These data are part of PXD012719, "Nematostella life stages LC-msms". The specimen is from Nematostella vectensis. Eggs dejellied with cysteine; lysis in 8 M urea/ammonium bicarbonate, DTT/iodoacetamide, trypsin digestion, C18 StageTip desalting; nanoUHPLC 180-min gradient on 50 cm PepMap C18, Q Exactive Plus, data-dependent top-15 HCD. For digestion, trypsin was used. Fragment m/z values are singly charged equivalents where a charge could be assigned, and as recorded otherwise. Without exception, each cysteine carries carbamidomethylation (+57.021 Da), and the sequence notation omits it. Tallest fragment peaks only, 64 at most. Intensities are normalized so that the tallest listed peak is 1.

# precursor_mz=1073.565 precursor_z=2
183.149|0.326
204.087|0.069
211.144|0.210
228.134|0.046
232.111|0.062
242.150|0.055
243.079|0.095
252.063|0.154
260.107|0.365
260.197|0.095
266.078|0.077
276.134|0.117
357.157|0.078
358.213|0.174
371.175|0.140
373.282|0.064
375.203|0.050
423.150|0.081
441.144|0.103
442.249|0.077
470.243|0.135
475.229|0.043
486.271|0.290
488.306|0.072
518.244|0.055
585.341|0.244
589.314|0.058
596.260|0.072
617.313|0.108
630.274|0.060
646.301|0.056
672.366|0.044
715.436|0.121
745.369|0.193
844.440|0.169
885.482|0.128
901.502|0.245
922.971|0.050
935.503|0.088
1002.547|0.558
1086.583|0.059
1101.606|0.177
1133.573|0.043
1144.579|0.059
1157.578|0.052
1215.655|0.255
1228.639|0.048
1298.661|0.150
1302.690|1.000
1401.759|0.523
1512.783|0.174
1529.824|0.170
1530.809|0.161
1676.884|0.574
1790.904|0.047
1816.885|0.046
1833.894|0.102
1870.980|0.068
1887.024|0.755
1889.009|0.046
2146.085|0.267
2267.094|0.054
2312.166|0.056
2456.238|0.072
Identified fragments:
260.197 → y2 +LK
373.282 → y3 +L
488.306 → y4 +D
715.436 → y6 +NL
901.502 → y8 +GE
1002.547 → y9 +T
1101.606 → y10 +V
1215.655 → y11 +N
1302.690 → y12 +S
1401.759 → y13 +V
1529.824 → y14 +Q
1676.884 → y15 +F
1887.024 → y17 +PI
260.107 → b2 +VC
357.157 → b3 +P
470.243 → b4 +I
617.313 → b5 +F
745.369 → b6 +Q
844.440 → b7 +V
1144.579 → b10 +SNV
1512.783 → y14-17
935.503 → y17-17(2+)
232.111 → a2
442.249 → a4
589.314 → a5
183.149 → internal-PI-28
211.144 → internal-PI
228.134 → internal-QV
276.134 → internal-FQ
358.213 → internal-PIF
371.175 → internal-CPI
375.203 → internal-FQV
486.271 → internal-PIFQ
518.244 → internal-CPIF
585.341 → internal-PIFQV
ID: VCPIFQVSNVTGENLDLLK (confidence 99%)
Modifications: only the fixed ones; Chemical formula: C95H156N24O30S; Theoretical neutral mass: 2145.1140 Da; Share of listed intensity explained: 77%; Backbone bonds with an ion: 14 of 18; Taxon: Nematostella vectensis; Order not shown by the fragments: V1-C2, G12-E13, N14-L15, L18-K19